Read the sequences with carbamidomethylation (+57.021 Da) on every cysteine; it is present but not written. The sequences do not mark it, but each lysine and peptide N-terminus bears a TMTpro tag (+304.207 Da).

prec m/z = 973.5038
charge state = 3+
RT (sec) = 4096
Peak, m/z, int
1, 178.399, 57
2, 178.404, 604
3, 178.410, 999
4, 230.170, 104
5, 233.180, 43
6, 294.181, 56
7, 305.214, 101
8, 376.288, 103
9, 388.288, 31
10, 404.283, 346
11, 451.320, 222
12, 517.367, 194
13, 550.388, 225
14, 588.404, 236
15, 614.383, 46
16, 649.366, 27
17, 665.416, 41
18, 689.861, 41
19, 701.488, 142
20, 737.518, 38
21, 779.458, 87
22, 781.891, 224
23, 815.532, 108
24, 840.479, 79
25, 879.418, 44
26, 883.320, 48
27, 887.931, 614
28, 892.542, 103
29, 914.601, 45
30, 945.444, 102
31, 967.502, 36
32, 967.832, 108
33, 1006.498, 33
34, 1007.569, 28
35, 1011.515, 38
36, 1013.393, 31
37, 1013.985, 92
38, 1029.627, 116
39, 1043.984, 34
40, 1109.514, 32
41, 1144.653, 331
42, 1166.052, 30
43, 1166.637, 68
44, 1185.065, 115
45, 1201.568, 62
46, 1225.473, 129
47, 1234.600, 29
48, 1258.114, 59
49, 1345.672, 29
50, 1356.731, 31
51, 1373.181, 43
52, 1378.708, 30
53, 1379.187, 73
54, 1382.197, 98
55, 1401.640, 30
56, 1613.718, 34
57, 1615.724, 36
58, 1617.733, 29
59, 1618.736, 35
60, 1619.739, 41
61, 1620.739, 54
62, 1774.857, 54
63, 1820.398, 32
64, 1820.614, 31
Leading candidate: VIAINVDDPDAANYNDINDVK, carrying a sodium ion in place of a proton (+21.982 Da) at an undetermined site
Estimated probability: 90%
Protein: Inorganic pyrophosphatase (PPA1, Q15181)
Location: 156-176
Taxon: Homo sapiens
Observed mass: 2917.490 Da
Fragment ions: 887.93 = y13++ | 404.28 = b1 | 1144.65 = b8 | 588.40 = b3 | 550.39 = y2 | 451.32 = y1 | 517.37 = b2 | 701.49 = b4 | 1029.63 = b7 | 967.83 = parent-NH3+++ | 815.53 = b5 | 892.54 = y5 | 376.29 = a1 | 945.44 = y14++ | 305.21 = tag ion | 779.46 = y4 | 1201.57 = y19++ | 1258.11 = y20++ | 1774.86 = y13 | 914.60 = b6 | 879.42 = y13-NH3++ | 665.42 = y3 | 967.50 = parent-H2O+++ | 1043.98 = y16-NH3++ | 1109.51 = y17++ | 1378.71 = b10 | 1166.05 = y18++ | 1007.57 = y6

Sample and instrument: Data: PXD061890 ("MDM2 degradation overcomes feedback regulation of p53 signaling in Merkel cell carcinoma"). The biological material was derived from Homo sapiens. Protease for the digest: trypsin. For these measurements the instrument was Orbitrap Fusion Lumos and fragmentation was done by HCD.